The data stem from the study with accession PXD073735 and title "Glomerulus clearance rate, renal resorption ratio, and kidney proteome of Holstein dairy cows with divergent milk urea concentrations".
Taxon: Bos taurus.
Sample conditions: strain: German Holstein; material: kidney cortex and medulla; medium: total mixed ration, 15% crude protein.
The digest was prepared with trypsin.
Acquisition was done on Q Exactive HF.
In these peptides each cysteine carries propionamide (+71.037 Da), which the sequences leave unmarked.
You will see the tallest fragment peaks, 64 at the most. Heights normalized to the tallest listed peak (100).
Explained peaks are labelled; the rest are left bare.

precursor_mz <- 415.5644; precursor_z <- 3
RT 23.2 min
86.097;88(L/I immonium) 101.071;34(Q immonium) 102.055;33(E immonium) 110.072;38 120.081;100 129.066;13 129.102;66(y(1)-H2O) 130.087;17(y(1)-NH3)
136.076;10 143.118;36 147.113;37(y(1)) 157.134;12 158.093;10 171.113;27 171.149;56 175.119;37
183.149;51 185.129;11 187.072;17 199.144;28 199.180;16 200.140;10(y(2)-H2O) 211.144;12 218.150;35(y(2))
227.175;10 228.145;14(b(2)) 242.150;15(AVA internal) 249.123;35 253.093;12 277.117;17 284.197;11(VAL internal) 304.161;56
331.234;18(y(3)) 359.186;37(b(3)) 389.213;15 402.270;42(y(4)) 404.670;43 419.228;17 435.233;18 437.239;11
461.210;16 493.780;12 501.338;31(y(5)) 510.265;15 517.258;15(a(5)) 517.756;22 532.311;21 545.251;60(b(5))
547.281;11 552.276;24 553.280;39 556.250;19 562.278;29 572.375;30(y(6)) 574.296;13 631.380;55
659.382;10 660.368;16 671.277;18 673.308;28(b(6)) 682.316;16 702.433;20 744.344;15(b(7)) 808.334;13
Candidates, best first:
1. RAMGEQAVALAK: 0.99
Mods: none
Mass error: +0.5 ppm
Protein: Propionyl-CoA carboxylase alpha chain, mitochondrial (PCCA, A0A3Q1LYL5)
Location: 314-325
Species: Bos taurus